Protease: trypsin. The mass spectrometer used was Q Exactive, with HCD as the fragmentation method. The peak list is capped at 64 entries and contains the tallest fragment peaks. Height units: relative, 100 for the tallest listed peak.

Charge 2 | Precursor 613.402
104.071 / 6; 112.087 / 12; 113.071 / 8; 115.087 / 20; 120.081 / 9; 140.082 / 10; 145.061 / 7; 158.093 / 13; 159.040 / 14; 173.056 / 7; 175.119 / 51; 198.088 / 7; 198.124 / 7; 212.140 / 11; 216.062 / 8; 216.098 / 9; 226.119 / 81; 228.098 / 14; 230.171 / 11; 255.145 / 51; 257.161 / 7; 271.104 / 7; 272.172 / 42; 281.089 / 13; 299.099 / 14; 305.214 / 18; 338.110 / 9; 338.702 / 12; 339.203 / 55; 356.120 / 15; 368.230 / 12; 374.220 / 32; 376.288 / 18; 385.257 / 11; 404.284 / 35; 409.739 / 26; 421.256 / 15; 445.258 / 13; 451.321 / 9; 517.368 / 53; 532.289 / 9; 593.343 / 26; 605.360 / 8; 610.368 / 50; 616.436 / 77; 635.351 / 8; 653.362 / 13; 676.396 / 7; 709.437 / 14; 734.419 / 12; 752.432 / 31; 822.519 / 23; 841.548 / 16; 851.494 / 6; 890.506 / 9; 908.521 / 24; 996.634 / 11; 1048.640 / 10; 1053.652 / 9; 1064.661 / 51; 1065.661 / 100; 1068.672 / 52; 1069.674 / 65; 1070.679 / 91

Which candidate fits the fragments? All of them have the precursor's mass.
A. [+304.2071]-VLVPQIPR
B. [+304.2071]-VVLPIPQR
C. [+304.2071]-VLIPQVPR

[+304.2071]-VLVPQIPR, labeled A. In terms of matched b and y ions, the counts are 11 for A, 6 for B and 6 for C.

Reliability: high
Marked peaks: R-NH3 immonium = 112.09, y1-NH3+ = 158.09, y1+ = 175.12, y2-NH3+ = 255.15, y4++ = 257.16, y2+ = 272.17, cleaved tag = 305.21, internal-PQI = 339.20, y3-NH3+ = 368.23, a1+ = 376.29, y3+ = 385.26, b1+ = 404.28, b2+ = 517.37, y5-NH3+ = 593.34, y5+ = 610.37, b3+ = 616.44, y6+ = 709.44, y7+ = 822.52, b5+ = 841.55